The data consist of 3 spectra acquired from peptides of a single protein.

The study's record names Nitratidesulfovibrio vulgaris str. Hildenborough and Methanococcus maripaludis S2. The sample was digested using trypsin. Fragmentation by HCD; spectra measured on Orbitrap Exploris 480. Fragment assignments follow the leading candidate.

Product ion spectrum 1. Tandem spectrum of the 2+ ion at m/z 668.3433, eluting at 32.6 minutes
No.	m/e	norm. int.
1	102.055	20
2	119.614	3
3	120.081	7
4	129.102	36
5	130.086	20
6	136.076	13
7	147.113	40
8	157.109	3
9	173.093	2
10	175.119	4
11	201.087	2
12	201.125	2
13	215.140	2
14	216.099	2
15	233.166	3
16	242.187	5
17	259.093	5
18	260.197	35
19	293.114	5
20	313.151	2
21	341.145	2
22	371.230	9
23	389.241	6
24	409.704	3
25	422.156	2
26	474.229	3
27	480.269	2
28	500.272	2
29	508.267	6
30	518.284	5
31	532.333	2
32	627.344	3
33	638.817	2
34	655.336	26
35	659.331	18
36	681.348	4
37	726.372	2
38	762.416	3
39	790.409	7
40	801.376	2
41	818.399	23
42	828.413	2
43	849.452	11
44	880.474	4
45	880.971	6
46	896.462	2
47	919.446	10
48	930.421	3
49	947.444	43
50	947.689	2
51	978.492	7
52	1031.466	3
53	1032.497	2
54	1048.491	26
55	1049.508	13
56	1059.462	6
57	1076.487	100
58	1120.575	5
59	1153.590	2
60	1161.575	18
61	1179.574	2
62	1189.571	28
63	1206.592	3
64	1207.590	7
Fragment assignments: immonium E at 102.055; immonium F at 120.081; y1-H2O at 129.102; y1-NH3 at 130.086; immonium Y at 136.076; y1 at 147.113; y2-H2O at 242.187; EE internal at 259.093; y2 at 260.197; YE internal at 293.114; y3-H2O at 371.230; y3 at 389.241; b6++ at 409.704; YEE internal at 422.156; b7++ at 474.229; y4-H2O at 500.272; b4 at 508.267; y4 at 518.284; a5 at 627.344; b5 at 655.336; prec-H2O++ at 659.331; y5 at 681.348; a6 at 790.409; b6-NH3 at 801.376; b6 at 818.399; y6 at 828.413; a7 at 919.446; b7-NH3 at 930.421; b7 at 947.444; a8 at 1048.491; b8-NH3 at 1059.462; b8 at 1076.487; y9-H2O at 1161.575; y9 at 1179.574; b9 at 1189.571
Sequence: RGFFFYEELK [99%]

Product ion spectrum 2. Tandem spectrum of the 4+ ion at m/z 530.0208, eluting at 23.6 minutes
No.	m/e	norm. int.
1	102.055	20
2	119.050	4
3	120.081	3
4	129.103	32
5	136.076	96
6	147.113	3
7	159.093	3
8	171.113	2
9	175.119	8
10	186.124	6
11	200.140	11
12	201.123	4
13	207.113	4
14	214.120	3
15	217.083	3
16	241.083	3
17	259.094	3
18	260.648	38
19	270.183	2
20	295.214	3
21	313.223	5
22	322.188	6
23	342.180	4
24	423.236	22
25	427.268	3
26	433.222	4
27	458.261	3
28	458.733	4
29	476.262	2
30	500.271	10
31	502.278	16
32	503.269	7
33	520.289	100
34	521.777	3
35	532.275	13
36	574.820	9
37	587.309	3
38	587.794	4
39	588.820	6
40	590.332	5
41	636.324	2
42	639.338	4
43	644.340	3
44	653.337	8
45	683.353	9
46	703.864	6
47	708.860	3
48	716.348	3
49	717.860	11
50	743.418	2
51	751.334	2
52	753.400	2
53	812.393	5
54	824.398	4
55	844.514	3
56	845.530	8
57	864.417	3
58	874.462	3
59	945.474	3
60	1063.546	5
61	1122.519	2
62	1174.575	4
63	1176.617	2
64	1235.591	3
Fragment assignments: immonium E at 102.055; immonium F at 120.081; immonium Y at 136.076; y1 at 175.119; b2 at 200.140; TD internal at 217.083; EE-H2O internal at 241.083; EE internal at 259.094; y4++ at 260.648; b3-H2O at 295.214; b3 at 313.223; y2 at 322.188; y5++ at 342.180; y3 at 423.236; b4 at 427.268; KTDI internal at 458.261; y4-H2O at 502.278; y4 at 520.289; b9++ at 532.275; b10++ at 588.820; b5 at 590.332; b11-H2O++ at 644.340; b11++ at 653.337; y5 at 683.353; b12-H2O++ at 708.860; b12++ at 717.860; y6 at 812.393; b9 at 1063.546
Sequence: AKLNYEKTDIEEYPTFR [99%]

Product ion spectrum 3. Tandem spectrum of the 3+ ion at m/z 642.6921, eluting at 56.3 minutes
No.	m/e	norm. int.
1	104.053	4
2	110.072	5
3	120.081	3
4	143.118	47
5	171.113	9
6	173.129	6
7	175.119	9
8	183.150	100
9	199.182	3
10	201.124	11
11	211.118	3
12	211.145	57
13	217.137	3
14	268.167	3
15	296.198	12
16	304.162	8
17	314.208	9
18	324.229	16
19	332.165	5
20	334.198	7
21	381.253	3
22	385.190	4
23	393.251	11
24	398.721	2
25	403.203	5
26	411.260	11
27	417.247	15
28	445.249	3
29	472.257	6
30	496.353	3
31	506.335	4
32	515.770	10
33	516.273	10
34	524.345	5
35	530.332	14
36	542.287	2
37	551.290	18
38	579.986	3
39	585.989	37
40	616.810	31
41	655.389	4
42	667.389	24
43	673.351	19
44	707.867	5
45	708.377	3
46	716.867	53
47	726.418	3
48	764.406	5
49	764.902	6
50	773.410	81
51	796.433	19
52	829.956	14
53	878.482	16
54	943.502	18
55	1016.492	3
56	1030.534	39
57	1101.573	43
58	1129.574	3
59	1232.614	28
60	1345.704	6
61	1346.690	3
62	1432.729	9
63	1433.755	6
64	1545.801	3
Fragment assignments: immonium M at 104.053; immonium H at 110.072; immonium F at 120.081; a2 at 143.118; b2 at 171.113; LS-CO internal at 173.129; y1 at 175.119; IP-CO internal at 183.150; LS internal at 201.124; IP internal at 211.145; b3 at 268.167; ILS-H2O internal at 296.198; y2 at 304.162; ILS internal at 314.208; IPI internal at 324.229; SLM internal at 332.165; y5++ at 334.198; b4 at 381.253; y6++ at 398.721; SLMA internal at 403.203; PILS internal at 411.260; y3 at 417.247; LSLM internal at 445.249; y7++ at 472.257; y8++ at 515.770; y8++ isotope at 516.273; PILSL internal at 524.345; y4 at 530.332; y9-H2O++ at 542.287; y9++ at 551.290; y15+++ at 585.989; y10++ at 616.810; PILSLM internal at 655.389; y5 at 667.389; y11++ at 673.351; y12-H2O++ at 707.867; y12++ at 716.867; y13-H2O++ at 764.406; y13-NH3++ at 764.902; y13++ at 773.410; y6 at 796.433; y14++ at 829.956; y15++ at 878.482; y7 at 943.502; y8 at 1030.534; y9 at 1101.573; y10 at 1232.614; y11 at 1345.704; y12 at 1432.729; y13 at 1545.801
Sequence: GIPILSLMASFEHLIER [99%]

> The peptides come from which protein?
O-phospho-L-seryl-tRNA:Cys-tRNA synthase (MMP1240, Q6LXV6, Methanococcus maripaludis).

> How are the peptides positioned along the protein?
AKLNYEKTDIEEYPTFR (121-137), GIPILSLMASFEHLIER (260-276), RGFFFYEELK (329-338).

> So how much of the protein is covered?
The sequence coverage is 44 of 380 residues, equal to 12%.